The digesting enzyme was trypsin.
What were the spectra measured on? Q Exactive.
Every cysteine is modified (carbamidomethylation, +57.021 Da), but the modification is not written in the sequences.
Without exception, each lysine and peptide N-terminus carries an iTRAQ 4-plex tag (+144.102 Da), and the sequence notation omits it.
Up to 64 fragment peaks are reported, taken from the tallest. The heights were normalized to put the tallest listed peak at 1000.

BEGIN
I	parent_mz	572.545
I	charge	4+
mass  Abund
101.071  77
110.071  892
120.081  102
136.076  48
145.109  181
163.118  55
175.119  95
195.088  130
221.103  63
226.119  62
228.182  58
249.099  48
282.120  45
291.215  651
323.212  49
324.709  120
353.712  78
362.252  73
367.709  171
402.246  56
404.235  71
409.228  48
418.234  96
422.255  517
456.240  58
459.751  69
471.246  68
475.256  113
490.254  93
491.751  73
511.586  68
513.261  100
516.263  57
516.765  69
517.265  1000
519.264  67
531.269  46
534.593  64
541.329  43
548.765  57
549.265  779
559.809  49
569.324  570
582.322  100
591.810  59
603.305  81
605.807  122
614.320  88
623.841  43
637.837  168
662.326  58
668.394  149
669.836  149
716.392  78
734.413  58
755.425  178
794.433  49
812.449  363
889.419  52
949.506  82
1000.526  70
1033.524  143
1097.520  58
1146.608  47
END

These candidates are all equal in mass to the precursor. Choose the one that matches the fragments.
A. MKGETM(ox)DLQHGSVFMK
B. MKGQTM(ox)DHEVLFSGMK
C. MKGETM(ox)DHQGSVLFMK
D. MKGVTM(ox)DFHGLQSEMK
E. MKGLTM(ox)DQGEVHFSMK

Answer: A

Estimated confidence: confident
Identified fragments: Q immonium (101.071), H immonium (110.071), F immonium (120.081), cleaved tag (145.109), internal-HG (195.088), internal-HGS (282.120), y(1) (291.215), b(4)(2+) (367.709), b(5)-H2O(2+) (409.228), b(5)(2+) (418.234), y(2) (422.255), y(7)(2+) (475.256), b(6)(2+) (491.751), b(11)(3+) (511.586), b(7)(2+) (549.265), y(3) (569.324), b(8)(2+) (605.807), y(4) (668.394), b(9)(2+) (669.836), b(4) (734.413), y(5) (755.425), y(6)-H2O (794.433), y(6) (812.449), y(7) (949.506), b(7)-CH4SO (1033.524), b(7) (1097.520), b(8)-CH4SO (1146.608)